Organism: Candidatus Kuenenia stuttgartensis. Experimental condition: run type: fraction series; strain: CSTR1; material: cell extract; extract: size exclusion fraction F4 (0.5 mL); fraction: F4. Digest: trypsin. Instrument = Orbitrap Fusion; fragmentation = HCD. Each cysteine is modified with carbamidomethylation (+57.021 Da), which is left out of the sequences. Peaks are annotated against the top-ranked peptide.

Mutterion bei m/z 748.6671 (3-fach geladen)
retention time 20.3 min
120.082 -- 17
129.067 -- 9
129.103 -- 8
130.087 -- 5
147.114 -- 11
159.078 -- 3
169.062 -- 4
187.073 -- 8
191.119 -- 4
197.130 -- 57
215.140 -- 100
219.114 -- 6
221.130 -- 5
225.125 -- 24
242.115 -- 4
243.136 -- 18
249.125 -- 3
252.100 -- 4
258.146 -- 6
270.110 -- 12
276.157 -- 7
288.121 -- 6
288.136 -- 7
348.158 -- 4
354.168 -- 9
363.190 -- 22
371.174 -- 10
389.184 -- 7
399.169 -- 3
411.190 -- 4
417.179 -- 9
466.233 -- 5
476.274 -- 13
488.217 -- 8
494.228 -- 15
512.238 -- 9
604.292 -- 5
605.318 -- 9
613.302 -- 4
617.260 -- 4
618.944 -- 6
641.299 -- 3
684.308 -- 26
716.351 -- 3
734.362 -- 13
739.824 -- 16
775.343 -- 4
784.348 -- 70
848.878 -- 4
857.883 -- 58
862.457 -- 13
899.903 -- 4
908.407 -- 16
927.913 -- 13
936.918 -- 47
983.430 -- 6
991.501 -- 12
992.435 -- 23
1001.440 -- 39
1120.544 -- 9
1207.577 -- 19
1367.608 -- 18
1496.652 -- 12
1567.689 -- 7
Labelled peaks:
mz,ion
147.114,y(1) +K
276.157,y(2) +E
363.190,y(3) +S
476.274,y(4) +L
605.318,y(5) +E
734.362,y(6) +E
862.457,y(7) +K
991.501,y(8) +E
1120.544,y(9) +E
1207.577,y(10) +S
604.292,y(10)++
1367.608,y(11) +C
684.308,y(11)++
1496.652,y(12) +E
1567.689,y(13) +A
784.348,y(13)++
857.883,y(14)++ +F
908.407,y(15)++ +T
936.918,y(16)++ +G
1001.440,y(17)++ +E
243.136,b(2) +EI
129.103,y(1)-H2O
130.087,y(1)-NH3
258.146,y(2)-H2O
716.351,y(6)-H2O
739.824,y(12)-H2O++
775.343,y(13)-H2O++
848.878,y(14)-H2O++
927.913,y(16)-H2O++
992.435,y(17)-H2O++
225.125,b(2)-H2O
354.168,b(3)-H2O
411.190,b(4)-H2O
512.238,b(5)-H2O
215.140,a(2)
159.078,internal GT
169.062,internal EG-H2O
187.073,internal EG
191.119,internal FA-CO
219.114,internal FA
221.130,internal TF-CO
249.125,internal TF
270.110,internal EGT-H2O
288.121,internal EGT
348.158,internal FAE
120.082,immonium F
First choice: EIEGTFAECSEEKEELSEK - 99%
Explained intensity: 82%
Bond coverage: 17 of 18
Protein match: Exonuclease SbcC (KsCSTR_07100, Q1PZM2)
Neutral mass: 2242.979 Da